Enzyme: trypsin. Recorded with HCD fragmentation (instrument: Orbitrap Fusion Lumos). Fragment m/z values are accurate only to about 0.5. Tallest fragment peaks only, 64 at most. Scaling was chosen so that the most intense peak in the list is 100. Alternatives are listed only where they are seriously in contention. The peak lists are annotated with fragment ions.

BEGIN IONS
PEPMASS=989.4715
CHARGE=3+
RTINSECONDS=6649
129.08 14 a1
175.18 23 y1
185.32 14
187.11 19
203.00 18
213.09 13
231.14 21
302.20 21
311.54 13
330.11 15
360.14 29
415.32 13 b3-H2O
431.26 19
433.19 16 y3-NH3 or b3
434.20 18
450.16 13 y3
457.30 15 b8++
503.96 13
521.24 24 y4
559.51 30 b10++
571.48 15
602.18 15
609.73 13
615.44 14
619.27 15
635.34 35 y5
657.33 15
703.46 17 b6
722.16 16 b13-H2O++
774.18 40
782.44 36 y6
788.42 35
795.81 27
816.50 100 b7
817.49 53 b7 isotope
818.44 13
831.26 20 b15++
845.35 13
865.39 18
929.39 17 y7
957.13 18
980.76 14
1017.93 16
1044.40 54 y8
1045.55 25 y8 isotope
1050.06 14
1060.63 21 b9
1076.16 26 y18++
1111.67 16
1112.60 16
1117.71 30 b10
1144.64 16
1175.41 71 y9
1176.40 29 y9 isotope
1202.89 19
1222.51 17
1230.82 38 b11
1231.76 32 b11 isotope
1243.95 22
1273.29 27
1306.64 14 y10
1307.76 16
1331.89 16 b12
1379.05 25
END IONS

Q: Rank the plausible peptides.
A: RLYVGNIPFGITEEAMMDFFNAQM[Oxidation]R (confidence 99%)

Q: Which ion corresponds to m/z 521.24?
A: The peak at m/z 521.24 is the ion y4, which here means the last 4 residues (AQMR), charge 1+.

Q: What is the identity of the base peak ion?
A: The peak at m/z 816.50 belongs to b7, i.e. the first 7 residues (RLYVGNI), charge 1+.